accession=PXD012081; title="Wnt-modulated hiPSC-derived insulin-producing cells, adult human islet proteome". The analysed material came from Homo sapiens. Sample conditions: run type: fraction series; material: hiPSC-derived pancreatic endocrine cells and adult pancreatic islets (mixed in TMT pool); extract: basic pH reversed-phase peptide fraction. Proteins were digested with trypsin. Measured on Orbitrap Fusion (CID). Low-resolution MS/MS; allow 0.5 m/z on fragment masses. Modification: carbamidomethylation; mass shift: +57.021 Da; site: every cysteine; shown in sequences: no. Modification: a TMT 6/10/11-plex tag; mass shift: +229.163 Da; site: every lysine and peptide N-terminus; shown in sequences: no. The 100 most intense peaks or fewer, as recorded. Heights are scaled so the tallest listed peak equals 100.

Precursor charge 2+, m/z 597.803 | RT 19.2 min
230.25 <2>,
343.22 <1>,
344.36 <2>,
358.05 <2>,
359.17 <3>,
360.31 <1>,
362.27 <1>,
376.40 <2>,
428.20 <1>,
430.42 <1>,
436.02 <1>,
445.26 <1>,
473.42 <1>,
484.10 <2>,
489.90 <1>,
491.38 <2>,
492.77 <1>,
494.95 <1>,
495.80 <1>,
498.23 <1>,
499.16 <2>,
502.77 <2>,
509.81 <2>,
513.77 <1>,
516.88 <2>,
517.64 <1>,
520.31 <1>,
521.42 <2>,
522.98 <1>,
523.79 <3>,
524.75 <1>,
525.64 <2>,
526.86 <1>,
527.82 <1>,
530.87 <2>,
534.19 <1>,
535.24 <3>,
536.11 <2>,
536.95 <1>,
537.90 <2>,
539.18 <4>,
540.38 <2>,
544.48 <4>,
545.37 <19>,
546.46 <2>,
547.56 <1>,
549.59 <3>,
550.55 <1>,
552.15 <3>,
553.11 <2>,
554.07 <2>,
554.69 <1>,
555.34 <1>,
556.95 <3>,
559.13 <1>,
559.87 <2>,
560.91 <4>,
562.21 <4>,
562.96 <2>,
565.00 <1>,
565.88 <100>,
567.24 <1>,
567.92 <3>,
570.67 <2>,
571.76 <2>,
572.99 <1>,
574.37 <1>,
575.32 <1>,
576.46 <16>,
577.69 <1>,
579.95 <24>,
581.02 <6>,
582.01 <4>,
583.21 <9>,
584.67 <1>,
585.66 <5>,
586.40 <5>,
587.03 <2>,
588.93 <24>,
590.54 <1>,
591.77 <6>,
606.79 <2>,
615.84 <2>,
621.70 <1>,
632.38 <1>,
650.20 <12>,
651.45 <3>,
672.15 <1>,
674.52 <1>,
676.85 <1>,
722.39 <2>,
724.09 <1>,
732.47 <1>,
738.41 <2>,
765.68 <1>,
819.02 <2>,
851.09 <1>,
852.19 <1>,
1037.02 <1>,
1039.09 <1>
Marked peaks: 650.20 y6, 545.37 b3 +LSD, 588.93 parent-H2O++, 546.46 b3 iso1
Top candidate: LSDSPSM(+15.99)GR - fairly confident, 90%
Molecular formula: C45[13C]4H84N13[15N]O18S | Theoretical neutral mass: 1193.5913 Da | Cleavages seen: 1 of 8 | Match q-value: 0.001 | Source protein: Protocadherin-7 (PCDH7, O60245) | Organism: Homo sapiens